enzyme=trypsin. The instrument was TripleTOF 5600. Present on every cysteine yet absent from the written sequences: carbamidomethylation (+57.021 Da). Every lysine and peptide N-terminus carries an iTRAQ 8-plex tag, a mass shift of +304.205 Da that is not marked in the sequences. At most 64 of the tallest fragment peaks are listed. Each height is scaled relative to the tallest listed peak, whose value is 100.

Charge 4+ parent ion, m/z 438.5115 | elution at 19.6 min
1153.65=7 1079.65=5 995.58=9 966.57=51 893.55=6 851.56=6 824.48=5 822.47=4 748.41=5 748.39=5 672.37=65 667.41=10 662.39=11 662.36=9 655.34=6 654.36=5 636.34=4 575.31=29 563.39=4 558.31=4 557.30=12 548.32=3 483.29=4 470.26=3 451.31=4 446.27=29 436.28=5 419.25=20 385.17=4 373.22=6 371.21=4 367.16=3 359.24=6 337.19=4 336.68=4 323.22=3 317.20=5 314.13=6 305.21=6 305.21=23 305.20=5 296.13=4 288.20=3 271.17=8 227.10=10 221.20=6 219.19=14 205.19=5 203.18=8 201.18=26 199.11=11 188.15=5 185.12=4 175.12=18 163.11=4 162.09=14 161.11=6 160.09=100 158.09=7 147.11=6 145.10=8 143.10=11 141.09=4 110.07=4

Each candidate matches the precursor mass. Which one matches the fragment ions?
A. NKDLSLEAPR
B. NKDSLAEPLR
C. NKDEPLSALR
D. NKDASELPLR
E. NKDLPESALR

The answer is NKDLPESALR, option E.

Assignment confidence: 99%
Matched peaks: y1 = 175.12 | y2-NH3 = 271.17 | y2 = 288.20 | tag ion = 305.21 | internal PES = 314.13 | y6^2 = 336.68 | y3 = 359.24 | internal PESA = 385.17 | b1 = 419.25 | y4 = 446.27 | y5-H2O = 557.30 | y5 = 575.31 | y6-H2O = 654.36 | y6-NH3 = 655.34 | y6 = 672.37 | b2 = 851.56 | b3 = 966.57 | b4 = 1079.65